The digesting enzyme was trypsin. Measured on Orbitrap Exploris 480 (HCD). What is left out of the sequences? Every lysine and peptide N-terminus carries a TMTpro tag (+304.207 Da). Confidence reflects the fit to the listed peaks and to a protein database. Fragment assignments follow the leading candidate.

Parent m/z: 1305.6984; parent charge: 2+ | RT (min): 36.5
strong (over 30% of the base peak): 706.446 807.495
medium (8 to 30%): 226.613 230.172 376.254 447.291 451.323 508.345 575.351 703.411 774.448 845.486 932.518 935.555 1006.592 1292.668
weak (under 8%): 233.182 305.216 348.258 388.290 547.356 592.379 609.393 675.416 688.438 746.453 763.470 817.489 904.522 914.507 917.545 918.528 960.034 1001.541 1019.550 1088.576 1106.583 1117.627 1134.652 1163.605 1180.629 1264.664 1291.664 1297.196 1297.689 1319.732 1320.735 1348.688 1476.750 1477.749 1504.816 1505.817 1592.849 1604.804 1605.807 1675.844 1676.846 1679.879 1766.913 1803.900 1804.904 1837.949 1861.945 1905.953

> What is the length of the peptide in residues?
Peptide length = 21 residues.

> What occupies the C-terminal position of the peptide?
Lysine, symbol K.

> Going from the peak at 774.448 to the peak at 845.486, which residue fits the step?
The observed gap, 71.038, agrees with the residue mass of alanine (A), 71.037.

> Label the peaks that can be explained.
305.216 is cleaved tag; 348.258 is a1; 376.254 is b1; 447.291 is b2; 451.323 is y1; 508.345 is y2; 547.356 is a3; 575.351 is b3; 609.393 is y3; 675.416 is a4; 688.438 is y4-H2O; 703.411 is b4; 706.446 is y4; 746.453 is a5; 774.448 is b5; 807.495 is y5; 817.489 is a6; 845.486 is b6; 904.522 is a7; 914.507 is b7-H2O; 917.545 is y6-H2O; 918.528 is y6-NH3; 932.518 is b7; 935.555 is y6; 1001.541 is b8-H2O; 1006.592 is y7; 1019.550 is b8; 1088.576 is b9-H2O; 1106.583 is b9; 1117.627 is y8-NH3; 1134.652 is y8; 1163.605 is b10; 1291.664 is b11; 1292.668 is b11 isotope; 1297.196 is parent-NH3^2+; 1297.689 is parent-NH3^2+ isotope; 1319.732 is y10; 1320.735 is y10 isotope; 1348.688 is b12; 1476.750 is b13; 1504.816 is y12; 1505.817 is y12 isotope; 1604.804 is b14; 1605.807 is b14 isotope; 1675.844 is b15; 1676.846 is b15 isotope; 1803.900 is b16

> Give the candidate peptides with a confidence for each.
AAQQAASSSGQGQQAQTPTGK
Probability: 0.99